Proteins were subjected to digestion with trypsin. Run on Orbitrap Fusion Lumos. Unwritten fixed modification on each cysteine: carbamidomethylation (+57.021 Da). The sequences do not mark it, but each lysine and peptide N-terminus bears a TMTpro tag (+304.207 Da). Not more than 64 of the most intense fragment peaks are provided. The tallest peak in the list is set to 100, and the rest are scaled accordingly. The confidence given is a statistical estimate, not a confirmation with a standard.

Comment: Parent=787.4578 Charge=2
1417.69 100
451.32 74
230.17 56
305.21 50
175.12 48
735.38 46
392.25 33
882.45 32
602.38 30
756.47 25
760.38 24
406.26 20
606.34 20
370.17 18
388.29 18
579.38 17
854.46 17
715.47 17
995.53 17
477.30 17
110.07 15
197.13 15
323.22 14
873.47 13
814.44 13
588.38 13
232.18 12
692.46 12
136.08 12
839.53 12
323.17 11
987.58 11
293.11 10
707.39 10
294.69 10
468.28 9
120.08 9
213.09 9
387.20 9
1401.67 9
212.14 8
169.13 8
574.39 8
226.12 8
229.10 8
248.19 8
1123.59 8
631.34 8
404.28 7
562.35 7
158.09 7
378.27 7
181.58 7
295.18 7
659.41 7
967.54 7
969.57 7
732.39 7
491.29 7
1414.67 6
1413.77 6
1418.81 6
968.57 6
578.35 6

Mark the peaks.
451.32 y1, 579.38 y2, 692.46 y3, 839.53 y4, 968.57 y5, 406.26 b1, 477.30 b2, 606.34 b3, 735.38 b4, 882.45 b5, 995.53 b6, 1123.59 b7, 562.35 y2-NH3, 378.27 a1, 578.35 a3, 707.39 a4, 854.46 a5, 967.54 a6, 120.08 immonium F, 305.21 intact tag, 969.57 y5 isotope

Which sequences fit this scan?
TAEEFLQK [near certain]
Likely interfering peptide: SPLLAGGSPPQPVVPAHK/3 at m/z 787.47, with 588.38 y2, 602.38 b3, 659.41 y3, 715.47 b4, 756.47 y4, 987.58 b8